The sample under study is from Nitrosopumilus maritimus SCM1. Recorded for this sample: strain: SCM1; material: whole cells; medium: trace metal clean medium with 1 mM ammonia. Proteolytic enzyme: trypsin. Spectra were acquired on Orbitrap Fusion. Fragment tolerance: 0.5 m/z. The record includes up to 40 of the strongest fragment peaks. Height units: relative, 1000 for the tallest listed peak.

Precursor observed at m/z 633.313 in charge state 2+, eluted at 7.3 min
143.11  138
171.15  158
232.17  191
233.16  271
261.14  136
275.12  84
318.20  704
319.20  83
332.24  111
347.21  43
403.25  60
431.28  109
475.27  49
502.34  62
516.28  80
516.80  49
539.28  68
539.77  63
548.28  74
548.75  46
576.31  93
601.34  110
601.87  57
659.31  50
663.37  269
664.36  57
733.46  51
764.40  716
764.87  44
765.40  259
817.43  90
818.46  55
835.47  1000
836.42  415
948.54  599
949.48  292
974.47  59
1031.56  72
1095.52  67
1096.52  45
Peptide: AVM(+15.99)IATSTQDGR
Estimated confidence: 0.99
Modified residues: oxidation on M3
Theoretical neutral mass: 1264.6082 Da
Explained intensity: 78%
Bonds covered: 9 of 11
Labelled peaks:
* 232.17 = y2
* 347.21 = y3
* 475.27 = y4
* 576.31 = y5
* 663.37 = y6
* 332.24 = y6^2
* 764.40 = y7
* 835.47 = y8
* 948.54 = y9
* 1095.52 = y10
* 548.28 = y10^2
* 171.15 = b2
* 318.20 = b3
* 431.28 = b4
* 502.34 = b5
* 817.43 = y8-H2O
* 539.28 = y10-H2O^2
* 143.11 = a2
* 403.25 = a4
* 664.36 = y6 iso1
* 836.42 = y8 iso1
* 949.48 = y9 iso1
* 1096.52 = y10 iso1